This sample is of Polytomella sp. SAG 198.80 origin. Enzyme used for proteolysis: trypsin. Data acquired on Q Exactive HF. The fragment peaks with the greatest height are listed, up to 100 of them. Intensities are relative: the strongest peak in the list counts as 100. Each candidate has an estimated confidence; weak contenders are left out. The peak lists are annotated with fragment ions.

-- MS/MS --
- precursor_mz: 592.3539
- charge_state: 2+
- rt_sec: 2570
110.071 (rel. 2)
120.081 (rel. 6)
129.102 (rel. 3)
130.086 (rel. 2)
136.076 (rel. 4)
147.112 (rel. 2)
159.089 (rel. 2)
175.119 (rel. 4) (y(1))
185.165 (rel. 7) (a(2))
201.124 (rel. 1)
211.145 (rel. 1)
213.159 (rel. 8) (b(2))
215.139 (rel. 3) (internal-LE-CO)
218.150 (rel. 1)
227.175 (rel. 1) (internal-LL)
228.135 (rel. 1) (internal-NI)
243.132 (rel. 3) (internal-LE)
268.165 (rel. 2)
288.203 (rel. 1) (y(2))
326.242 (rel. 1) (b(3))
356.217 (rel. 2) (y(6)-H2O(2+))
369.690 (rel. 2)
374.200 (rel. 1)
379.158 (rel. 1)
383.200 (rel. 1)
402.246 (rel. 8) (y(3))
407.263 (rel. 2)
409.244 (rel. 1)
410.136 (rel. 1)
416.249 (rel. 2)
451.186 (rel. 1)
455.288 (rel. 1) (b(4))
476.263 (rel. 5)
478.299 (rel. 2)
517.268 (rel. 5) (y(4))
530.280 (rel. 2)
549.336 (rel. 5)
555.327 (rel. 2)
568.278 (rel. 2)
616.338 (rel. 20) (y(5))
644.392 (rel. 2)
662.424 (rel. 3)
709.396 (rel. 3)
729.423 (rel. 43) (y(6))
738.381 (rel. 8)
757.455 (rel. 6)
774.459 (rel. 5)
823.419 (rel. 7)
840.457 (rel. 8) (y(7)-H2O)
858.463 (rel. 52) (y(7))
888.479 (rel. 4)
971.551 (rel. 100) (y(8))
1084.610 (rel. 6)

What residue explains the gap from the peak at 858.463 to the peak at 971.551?
Delta = 113.088; match: leucine or isoleucine (L/I) (residue mass 113.084).

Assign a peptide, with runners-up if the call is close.
VLLELVDNIR
Posterior probability: 0.99